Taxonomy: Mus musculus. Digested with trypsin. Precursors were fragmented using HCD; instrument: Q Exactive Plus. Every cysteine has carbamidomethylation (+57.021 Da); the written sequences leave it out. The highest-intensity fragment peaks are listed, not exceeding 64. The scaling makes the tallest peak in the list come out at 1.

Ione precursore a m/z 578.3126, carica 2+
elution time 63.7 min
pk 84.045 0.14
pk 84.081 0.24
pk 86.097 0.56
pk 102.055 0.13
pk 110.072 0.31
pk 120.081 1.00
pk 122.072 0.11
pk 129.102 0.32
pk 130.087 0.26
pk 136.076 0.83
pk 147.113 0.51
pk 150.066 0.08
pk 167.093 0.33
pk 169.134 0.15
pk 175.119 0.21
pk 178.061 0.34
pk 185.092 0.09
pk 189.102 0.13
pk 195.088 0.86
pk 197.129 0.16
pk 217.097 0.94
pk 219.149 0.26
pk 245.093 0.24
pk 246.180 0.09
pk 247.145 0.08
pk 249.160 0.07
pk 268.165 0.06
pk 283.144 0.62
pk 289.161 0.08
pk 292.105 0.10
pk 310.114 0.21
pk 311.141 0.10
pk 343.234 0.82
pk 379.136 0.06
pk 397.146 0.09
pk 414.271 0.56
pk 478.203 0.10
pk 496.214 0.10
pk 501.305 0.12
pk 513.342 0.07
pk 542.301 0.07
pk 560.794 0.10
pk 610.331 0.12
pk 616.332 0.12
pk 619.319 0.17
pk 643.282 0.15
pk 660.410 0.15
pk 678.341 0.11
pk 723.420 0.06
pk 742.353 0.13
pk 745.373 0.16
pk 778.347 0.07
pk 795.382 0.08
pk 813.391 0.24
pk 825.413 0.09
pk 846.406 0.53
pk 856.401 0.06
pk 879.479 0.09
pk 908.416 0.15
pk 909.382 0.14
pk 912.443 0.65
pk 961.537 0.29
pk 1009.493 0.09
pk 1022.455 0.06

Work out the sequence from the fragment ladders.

The precursor, m/z 578.3126 with charge state 2+, has neutral mass 1154.611 Da.

y-ion series, C-terminus onward, starting at 19.018 (water plus a proton):
y1 147.113: +128.095 = K
y2 246.180: +99.067 = V
y3 343.234: +97.054 = P
y4 414.271: +71.037 = A
y5 513.342: +99.071 = V
y6 660.410: +147.068 = F
y ion 961.537: +301.127 = an unread stretch
Subtracting the last y ion from MH+: 194.08 = a gap that may be G + H (this step gives no order)

b series, read from the N-terminus, starting from a proton (1.007):
b2 195.088: +194.081 = a gap that may be G + H (this step gives no order)
b3 310.114: +115.026 = D
b4 397.146: +87.032 = S
b5 496.214: +99.068 = V
b6 643.282: +147.068 = F
b7 742.353: +99.071 = V
b8 813.391: +71.038 = A
Between the last b ion and the whole peptide (MH+ - H2O): 324.22 = an unread stretch

Combined: <gap 194.081>DSVFVAPVK. These steps give only the mass of each gap.

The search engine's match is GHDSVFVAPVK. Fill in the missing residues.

GH accounts for the 194.081 gap (calc. 194.080).
Total: 1154.608 Da calculated, 1154.611 Da from the precursor.

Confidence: 99%
Interpreted peaks: imm(F) 120.081, b2 195.088, y3 343.234, y4 414.271, y1 147.113, a2 167.093, y1-H2O 129.102, imm(H) 110.072, y9 961.537, y1-NH3 130.087, VF-CO internal 219.149, imm(K-NH3) 84.081, b8 813.391, b3 310.114, PV internal 197.129, y6 660.410, PV-CO internal 169.134, b6 643.282, b7 742.353, b5 496.214, b3-H2O 292.105, b5-H2O 478.203, b4 397.146, y2 246.180, VF internal 247.145, b8-H2O 795.382, y5 513.342, VAP internal 268.165, b4-H2O 379.136